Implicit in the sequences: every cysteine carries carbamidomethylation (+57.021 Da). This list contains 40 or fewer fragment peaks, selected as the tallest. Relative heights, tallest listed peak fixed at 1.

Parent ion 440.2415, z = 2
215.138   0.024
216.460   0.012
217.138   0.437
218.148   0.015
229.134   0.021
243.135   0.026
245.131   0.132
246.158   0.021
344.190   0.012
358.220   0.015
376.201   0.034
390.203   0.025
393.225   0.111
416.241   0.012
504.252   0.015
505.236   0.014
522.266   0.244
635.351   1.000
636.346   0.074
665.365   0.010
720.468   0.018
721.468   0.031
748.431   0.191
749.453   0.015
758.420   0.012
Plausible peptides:
- MIIEFAR (0.99)
Theoretical neutral mass: 878.4684 Da | Share of listed intensity explained: 92% | Bond coverage: 5 of 6 | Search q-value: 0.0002 | Observed mass: 878.468 Da | Stretches of unproven order: A6-R7
Annotated peaks: 246.158 [y2] | 393.225 [y3] | 522.266 [y4] | 635.351 [y5] | 748.431 [y6] | 245.131 [b2] | 358.220 [b3] | 229.134 [y2-NH3] | 376.201 [y3-NH3] | 504.252 [y4-H2O] | 505.236 [y4-NH3] | 217.138 [a2] | 215.138 [int. IE-CO] | 243.135 [int. IE] | 390.203 [int. IEF]

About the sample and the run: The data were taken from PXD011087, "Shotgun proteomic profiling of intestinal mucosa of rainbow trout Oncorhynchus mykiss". Species of origin: Oncorhynchus mykiss. enzyme=trypsin. Spectra from TripleTOF 5600.